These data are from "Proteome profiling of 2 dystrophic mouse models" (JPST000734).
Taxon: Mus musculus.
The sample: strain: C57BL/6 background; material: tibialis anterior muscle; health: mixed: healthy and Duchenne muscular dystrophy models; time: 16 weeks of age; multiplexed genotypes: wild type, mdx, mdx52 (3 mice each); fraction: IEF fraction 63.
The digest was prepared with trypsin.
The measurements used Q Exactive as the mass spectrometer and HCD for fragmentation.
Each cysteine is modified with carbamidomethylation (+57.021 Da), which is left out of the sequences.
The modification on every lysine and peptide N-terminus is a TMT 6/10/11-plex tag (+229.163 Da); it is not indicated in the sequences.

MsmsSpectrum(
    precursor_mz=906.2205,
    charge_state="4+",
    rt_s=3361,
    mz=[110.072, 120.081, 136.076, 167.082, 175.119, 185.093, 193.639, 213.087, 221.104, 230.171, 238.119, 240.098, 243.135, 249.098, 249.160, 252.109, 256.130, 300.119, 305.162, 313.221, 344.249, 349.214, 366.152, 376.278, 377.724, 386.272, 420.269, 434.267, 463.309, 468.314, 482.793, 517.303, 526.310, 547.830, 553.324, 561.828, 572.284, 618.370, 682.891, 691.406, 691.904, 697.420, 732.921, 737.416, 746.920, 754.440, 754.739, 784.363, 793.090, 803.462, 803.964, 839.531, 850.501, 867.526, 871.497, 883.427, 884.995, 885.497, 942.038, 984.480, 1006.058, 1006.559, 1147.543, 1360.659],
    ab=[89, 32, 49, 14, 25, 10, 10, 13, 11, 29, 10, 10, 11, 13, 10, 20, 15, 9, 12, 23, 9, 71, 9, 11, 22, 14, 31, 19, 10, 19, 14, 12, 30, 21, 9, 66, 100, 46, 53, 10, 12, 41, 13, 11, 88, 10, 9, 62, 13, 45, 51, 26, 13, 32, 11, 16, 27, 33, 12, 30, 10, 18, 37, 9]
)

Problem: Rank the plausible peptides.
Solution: RVPDGLPSALEQLYLEHNNVYTVPDSYFR (prob. 99%)

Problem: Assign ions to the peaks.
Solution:
572.284 y4
110.072 H immonium
746.920 b12^2+
349.214 b4^2+
561.828 b9^2+
784.363 y6
682.891 b11^2+
803.964 b13^2+ 13C
136.076 Y immonium
618.370 b10^2+
803.462 b13^2+
697.420 b4
1147.543 y9
885.497 b14^2+ 13C
867.526 b6
120.081 F immonium
526.310 b8^2+
984.480 y8
230.171 intact tag
884.995 b14^2+
839.531 a6
175.119 y1
377.724 b5^2+
252.109 int HN
468.314 b2-NH3
434.267 b6^2+
1006.559 b16^2+ 13C
883.427 y7
256.130 int PSA
167.082 int PS-H2O
386.272 b1
482.793 b7^2+
213.087 int PD
850.501 b6-NH3
305.162 y2-NH3
517.303 b8-H2O^2+
737.416 b5-NH3
243.135 int LE
1006.058 b16^2+
238.119 int PSA-H2O
754.440 b5
185.093 int PS
193.639 b1^2+
300.119 int PDS
366.152 int HNN
1360.659 y11
754.739 b18^3+